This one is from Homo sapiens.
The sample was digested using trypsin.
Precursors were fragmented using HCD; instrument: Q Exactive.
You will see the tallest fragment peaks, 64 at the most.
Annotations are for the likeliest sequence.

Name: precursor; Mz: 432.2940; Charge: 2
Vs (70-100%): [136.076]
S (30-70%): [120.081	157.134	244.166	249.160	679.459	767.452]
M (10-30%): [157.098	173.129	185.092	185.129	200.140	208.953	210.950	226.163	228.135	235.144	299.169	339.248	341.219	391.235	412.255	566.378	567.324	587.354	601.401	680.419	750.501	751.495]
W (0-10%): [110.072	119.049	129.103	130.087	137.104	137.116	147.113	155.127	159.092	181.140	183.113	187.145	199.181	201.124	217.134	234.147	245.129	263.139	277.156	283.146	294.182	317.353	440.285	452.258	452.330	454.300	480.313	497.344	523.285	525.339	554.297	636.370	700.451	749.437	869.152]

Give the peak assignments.
157.134: a2 | 679.459: y6 | 185.129: b2 | 341.219: internal INL | 750.501: y7 | 566.378: y5 | 299.169: internal AIN | 412.255: b4 | 339.248: y3 | 226.163: y2 | 155.127: y1 | 452.330: y4 | 137.116: y1-H2O | 525.339: b5 | 454.300: internal INLL | 497.344: a5

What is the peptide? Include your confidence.
1) LAINLLAK(+8.01) (prob. 99%)

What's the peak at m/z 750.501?
It is y7 at m/z 750.501: the last 7 residues (AINLLAK), charge 1+.

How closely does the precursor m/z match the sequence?
Calc. m/z 432.2938, error +0.4 ppm.

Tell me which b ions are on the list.
b2, b4 and b5.

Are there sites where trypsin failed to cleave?
There are none.